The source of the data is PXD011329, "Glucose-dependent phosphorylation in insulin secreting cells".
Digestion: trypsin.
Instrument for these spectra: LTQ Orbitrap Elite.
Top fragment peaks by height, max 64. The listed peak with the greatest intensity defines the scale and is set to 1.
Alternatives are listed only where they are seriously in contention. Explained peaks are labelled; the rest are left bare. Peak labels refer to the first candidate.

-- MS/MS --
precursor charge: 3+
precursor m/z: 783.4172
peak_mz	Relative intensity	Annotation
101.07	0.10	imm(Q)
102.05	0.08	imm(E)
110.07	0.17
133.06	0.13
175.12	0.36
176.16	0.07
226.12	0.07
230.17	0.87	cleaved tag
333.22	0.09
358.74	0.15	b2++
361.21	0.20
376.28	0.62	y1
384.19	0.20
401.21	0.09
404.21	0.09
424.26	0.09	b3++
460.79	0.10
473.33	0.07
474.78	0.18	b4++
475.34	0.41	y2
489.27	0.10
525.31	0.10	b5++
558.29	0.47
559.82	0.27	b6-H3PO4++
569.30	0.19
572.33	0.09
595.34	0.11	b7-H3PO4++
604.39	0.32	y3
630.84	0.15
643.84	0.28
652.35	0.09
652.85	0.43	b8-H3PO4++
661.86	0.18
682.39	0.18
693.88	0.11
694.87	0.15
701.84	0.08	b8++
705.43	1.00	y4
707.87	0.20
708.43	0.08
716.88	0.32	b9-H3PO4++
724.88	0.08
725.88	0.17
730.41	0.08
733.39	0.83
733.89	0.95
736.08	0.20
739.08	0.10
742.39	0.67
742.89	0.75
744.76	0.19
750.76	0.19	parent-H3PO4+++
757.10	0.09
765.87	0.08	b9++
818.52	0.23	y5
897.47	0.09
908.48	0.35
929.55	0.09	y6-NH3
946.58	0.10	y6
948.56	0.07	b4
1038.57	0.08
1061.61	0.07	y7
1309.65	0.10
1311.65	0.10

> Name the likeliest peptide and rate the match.
[TMT6plex]-K[TMT6plex]EMTTS[Phospho]ADQITEVK[TMT6plex]
Reliability: fairly confident
Other possibilities: [TMT6plex]-K[TMT6plex]EMTT[Phospho]SADQITEVK[TMT6plex] [doubtful]
The fragments leave the site open.

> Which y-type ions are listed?
y1, y2, y3, y4, y5, y6 and y7.

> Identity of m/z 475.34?
m/z 475.34 is y2: the last 2 residues (VK), charge 1+.